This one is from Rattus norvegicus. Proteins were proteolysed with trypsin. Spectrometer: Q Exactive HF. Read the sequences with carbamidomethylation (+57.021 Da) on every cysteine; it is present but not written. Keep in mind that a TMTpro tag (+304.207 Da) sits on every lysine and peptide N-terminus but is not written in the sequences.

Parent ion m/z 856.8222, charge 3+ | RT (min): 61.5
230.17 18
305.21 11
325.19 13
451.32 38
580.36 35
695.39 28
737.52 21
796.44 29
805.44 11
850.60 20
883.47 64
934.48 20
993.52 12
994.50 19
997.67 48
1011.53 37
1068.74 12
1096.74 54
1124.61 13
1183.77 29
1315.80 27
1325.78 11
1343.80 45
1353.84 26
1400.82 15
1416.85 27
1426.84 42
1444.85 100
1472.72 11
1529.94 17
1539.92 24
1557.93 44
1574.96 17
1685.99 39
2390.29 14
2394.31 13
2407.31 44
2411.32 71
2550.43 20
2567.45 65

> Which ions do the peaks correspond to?
b7 1444.85; y5 883.47; b4 1096.74; b3 997.67; b6 1343.80; b8 1557.93; b7-18 1426.84; b9 1685.99; y1 451.32; y6 1011.53; y2 580.36; y4 796.44; b5 1183.77; y3 695.39; a7 1416.85; a6 1315.80; b8-18 1539.92; b1 737.52; b2 850.60; y6-17 994.50; a8 1529.94; y7 1124.61; a4 1068.74; y6-18 993.52; intact tag 305.21; y10 1472.72; b6-18 1325.78

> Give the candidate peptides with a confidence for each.
KLFVSCTIQSTDEK
Match probability: 99%

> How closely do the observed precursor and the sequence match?
The calculated m/z comes out at 856.8223, for an error of -0.1 ppm.

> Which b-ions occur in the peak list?
b1, b2, b3, b4, b5, b6, b7, b8 and b9.

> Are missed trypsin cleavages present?
1 missed, following K1.

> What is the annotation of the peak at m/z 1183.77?
Ion b5 is the peak at m/z 1183.77: the first 5 residues (KLFVS), charge 1+.